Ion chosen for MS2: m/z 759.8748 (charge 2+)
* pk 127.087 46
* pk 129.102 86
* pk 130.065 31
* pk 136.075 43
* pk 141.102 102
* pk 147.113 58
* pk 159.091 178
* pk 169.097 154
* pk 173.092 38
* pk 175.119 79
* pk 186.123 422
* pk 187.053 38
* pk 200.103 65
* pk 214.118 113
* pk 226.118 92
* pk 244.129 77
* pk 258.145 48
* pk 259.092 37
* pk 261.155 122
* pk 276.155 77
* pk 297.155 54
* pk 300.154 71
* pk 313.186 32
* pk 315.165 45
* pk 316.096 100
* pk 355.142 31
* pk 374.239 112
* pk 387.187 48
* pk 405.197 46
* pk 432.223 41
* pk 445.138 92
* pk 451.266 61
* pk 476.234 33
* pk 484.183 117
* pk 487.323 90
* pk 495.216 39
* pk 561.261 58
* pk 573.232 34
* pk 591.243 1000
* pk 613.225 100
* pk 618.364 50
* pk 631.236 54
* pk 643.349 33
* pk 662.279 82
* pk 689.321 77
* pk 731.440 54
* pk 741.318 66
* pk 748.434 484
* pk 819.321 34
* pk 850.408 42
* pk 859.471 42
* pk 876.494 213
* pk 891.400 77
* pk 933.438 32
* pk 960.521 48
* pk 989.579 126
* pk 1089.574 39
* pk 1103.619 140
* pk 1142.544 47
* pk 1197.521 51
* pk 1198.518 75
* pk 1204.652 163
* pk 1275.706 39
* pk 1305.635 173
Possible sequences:
  NVTDENDLMIINK (prob. 99%)
PTMs: none
Error: -3.0 ppm
Bonds covered: 8 of 12
Protein match: DNA gyrase subunit A (gyrA, D8DZ12)
Position in protein: 764-776
Observed mass: 1517.735 Da
Stretches of unproven order: N1-V2, D4-E5, N6-L8
Peak annotations:
* 186.12 = a2
* 1305.64 = y11
* 261.16 = y2
* 214.12 = b2
* 374.24 = y3
* 487.32 = y4
* 129.10 = y1-H2O
* 244.13 = y2-NH3
* 147.11 = y1
* 297.16 = b3-H2O
* 618.36 = y5
* 960.52 = y8
* 315.17 = b3
Likely also present: IGEVHDGAATMDWMAQEQER, charge 3, m/z 758.67; its peaks: y1 175.12, b3 300.15, y3 432.22, y4 561.26, y5 689.32, b9 850.41, y7 891.40, b12 1197.52

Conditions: Source organism: Segatella baroniae B14. Digestion was done with trypsin. Measured on Q Exactive HF (HCD).